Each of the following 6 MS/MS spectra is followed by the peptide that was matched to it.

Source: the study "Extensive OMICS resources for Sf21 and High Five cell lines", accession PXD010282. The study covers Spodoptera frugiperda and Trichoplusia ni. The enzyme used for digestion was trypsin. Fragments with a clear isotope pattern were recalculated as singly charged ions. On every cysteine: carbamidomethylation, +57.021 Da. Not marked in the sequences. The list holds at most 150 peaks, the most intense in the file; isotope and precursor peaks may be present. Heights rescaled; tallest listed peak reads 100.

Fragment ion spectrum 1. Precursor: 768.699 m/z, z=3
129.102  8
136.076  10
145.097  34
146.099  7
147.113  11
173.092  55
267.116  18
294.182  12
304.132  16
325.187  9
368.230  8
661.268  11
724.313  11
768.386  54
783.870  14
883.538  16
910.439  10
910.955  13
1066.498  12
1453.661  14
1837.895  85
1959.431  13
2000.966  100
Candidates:
  TAMYGTLLEDDLRGDTSGNFK	90%
Molecular formula: C98H154N26O36S; Calculated mass: 2303.0740 Da
Marked peaks: 147.11 y1, 294.18 y2, 1453.66 y13, 783.87 y14 2+, 1837.90 y17, 2000.97 y18, 1066.50 y19 2+, 173.09 b2, 304.13 b3, 129.10 y1-H2O, 910.44 y17-H2O 2+, 145.10 a2, 136.08 immonium Y, 146.10 a2 13C

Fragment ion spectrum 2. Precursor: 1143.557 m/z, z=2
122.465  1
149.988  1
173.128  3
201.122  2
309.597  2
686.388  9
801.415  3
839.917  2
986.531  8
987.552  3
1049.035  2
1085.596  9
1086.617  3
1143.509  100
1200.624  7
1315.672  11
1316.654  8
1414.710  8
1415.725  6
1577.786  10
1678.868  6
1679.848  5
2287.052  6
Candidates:
  SLENYTYVDDVGKDQGINVR as its M+1 isotope	99%
Molecular formula: C98H153N27O36; Calculated mass: 2284.0972 Da
Marked peaks: 686.39 y6, 801.42 y7, 986.53 y9, 1085.60 y10, 1200.62 y11, 1414.71 y13, 1577.79 y14, 839.92 y15 2+, 201.12 b2, 173.13 a2, 1415.73 y13 13C

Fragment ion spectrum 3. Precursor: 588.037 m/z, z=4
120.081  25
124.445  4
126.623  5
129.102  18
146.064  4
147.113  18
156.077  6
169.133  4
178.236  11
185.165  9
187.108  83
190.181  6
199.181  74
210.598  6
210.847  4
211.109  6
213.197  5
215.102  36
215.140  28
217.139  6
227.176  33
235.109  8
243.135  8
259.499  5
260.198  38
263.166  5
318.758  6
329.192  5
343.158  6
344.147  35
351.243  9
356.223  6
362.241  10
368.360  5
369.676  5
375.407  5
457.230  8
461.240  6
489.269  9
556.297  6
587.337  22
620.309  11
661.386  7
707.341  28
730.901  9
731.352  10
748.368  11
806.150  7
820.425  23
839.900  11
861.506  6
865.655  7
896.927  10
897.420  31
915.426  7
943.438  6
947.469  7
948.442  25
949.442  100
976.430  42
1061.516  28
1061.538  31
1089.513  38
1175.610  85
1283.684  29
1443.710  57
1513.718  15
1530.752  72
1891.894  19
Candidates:
  DVEIVDFSCGNNHTVAIDSKK as its M+1 isotope	98%
Molecular formula: C99H158N28O36S; Calculated mass: 2347.1114 Da
Marked peaks: 147.11 y1, 362.24 y3, 661.39 y6, 861.51 y8, 1283.68 y12, 1443.71 y13, 1530.75 y14, 896.93 y16 2+, 1891.89 y17, 215.10 b2, 344.15 b3, 457.23 b4, 556.30 b5, 129.10 y1-H2O, 1513.72 y14-NH3, 187.11 a2, 120.08 immonium F

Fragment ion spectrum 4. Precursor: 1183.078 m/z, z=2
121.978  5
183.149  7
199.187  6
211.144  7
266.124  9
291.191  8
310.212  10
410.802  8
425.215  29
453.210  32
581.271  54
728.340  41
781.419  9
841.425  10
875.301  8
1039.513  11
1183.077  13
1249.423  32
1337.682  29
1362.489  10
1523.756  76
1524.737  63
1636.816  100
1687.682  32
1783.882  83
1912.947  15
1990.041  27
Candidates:
  SDLHQFIGEANIEEVSSGLYR as its M+1 isotope	90%
Molecular formula: C103H158N28O36; Calculated mass: 2363.1394 Da
Marked peaks: 781.42 y7, 1039.51 y9, 1337.68 y12, 1523.76 y14, 1636.82 y15, 1783.88 y16, 453.21 b4, 581.27 b5, 728.34 b6, 841.43 b7, 425.22 a4, 266.12 internal HQ

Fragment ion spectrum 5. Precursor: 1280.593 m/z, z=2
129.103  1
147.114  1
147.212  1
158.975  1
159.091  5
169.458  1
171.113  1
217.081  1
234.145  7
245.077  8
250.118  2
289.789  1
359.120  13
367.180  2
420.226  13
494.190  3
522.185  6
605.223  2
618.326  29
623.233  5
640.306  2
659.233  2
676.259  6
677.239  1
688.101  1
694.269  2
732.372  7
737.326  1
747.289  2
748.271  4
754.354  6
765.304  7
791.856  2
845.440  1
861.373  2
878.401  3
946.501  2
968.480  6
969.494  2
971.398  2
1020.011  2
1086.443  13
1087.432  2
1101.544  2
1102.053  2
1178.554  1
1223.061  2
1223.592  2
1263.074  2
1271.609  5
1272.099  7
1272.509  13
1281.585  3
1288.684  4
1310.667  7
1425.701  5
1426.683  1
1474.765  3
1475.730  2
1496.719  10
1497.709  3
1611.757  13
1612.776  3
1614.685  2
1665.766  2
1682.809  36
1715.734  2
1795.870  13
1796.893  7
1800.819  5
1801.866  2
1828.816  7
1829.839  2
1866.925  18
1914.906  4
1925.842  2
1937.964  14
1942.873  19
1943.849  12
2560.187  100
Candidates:
  DENYTAALADADQTITLNPTWSK and a sodium ion in place of a proton (+21.982 Da), position not fixed by the fragments	90%
Marked peaks: 147.11 y1, 234.15 y2, 420.23 y3, 618.33 y5, 732.37 y6, 845.44 y7, 946.50 y8, 1288.68 y11, 1425.70 y12, 1496.72 y13, 1611.76 y14, 1682.81 y15, 1795.87 y16, 1866.93 y17, 1937.96 y18, 1020.01 y19 2+, 1101.54 y20 2+, 1223.06 y22 2+, 245.08 b2, 359.12 b3, 522.19 b4, 623.23 b5, 694.27 b6, 765.30 b7, 878.40 b8, 1272.51 b12, 1614.69 b15, 1715.73 b16, 1828.82 b17, 1942.87 b18, 129.10 y1-H2O, 1665.77 y15-NH3, 605.22 b5-H2O, 676.26 b6-H2O, 677.24 b6-NH3, 747.29 b7-H2O, 748.27 b7-NH3, 861.37 b8-NH3, 1925.84 b18-NH3, 217.08 a2, 494.19 a4, 1800.82 a17, 1271.61 p-H2O 2+, 2560.19 p, 159.09 immonium W, 1102.05 y20 2+ 13C

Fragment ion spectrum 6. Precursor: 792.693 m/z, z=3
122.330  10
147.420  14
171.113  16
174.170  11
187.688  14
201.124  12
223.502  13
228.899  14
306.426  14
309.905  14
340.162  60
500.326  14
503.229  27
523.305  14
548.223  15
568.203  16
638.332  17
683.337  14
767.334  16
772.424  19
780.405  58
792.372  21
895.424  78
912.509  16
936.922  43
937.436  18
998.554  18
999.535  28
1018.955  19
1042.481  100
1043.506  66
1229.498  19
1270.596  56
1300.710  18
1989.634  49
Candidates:
  TTHYPSGDVM(ox)DIFDAADRYGK as its M+1 isotope	85%
Molecular formula: C103H151N27O36S; Calculated mass: 2374.0536 Da
Marked peaks: 523.31 y4, 638.33 y5, 780.41 y7, 895.42 y8, 1042.48 y9, 1270.60 y11, 936.92 y17 2+, 340.16 b3, 503.23 b4